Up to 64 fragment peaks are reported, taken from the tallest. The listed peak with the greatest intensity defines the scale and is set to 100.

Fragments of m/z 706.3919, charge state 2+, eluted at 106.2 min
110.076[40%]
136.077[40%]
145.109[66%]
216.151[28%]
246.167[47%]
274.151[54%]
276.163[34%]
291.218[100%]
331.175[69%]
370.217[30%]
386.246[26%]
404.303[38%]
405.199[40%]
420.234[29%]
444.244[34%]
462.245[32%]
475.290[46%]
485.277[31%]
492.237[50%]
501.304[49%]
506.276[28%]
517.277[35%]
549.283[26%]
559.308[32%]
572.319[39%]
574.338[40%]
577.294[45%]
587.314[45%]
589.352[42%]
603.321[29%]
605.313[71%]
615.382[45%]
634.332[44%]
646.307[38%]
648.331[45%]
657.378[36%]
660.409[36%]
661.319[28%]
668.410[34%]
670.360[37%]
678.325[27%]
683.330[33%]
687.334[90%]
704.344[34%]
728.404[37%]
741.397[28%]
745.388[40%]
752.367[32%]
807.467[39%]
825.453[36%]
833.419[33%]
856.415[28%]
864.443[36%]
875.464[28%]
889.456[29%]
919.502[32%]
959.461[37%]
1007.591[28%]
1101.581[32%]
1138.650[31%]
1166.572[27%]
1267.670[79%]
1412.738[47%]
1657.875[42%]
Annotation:
ion	m/z
y1	291.218
y2	404.303
y5	660.409
y8	1007.591
y9	1138.650
b1	274.151
b2	405.199
b3	492.237
b4	605.313
b5	752.367
b4-H2O	587.314
intact tag	145.109
Putative IDs:
  [iTRAQ4plex]-EMSLFANALK[iTRAQ4plex], probability 99%
Modified residues: an iTRAQ 4-plex tag on the N-terminus and an iTRAQ 4-plex tag on K10; Theoretical neutral mass: 1410.7785 Da; Error: -6.5 ppm; Explained intensity: 23%; Backbone bonds with an ion: 7 of 9; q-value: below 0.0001

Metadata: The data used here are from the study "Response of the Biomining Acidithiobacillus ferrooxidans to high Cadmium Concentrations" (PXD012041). The sample analysed here came from Acidithiobacillus ferrooxidans ATCC 53993. Protease used: trypsin. The instrument was TripleTOF 5600.